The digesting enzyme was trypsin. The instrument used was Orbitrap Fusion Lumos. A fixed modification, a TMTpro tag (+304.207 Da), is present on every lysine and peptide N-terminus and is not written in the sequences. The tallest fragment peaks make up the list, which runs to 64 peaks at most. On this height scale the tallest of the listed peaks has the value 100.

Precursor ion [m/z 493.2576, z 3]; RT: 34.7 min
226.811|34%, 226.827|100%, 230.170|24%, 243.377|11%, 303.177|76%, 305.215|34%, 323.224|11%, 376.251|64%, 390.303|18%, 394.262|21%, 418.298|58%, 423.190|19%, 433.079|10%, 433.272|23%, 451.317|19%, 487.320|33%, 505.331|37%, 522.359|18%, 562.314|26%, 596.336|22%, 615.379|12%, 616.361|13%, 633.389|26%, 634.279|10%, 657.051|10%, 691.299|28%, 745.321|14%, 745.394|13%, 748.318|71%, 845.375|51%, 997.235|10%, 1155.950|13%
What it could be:
1) LSQPGGSEDQR (confidence 99%)
PTMs: only the fixed ones | Elemental formula: C54[13C]7H101N17[15N]2O23 | Intensity explained: 52% | Backbone bonds with an ion: 7 of 10 | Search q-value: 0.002 | Precursor neutral mass: 1476.751 Da
Fragment matches:
303.177	y2
305.215	whole tag
390.303	a1
418.298	b1
423.190	y8²⁺
487.320	b2-H2O
505.331	b2
615.379	b3-H2O
616.361	b3-NH3
633.389	b3
634.279	y5
691.299	y6
748.318	y7
845.375	y8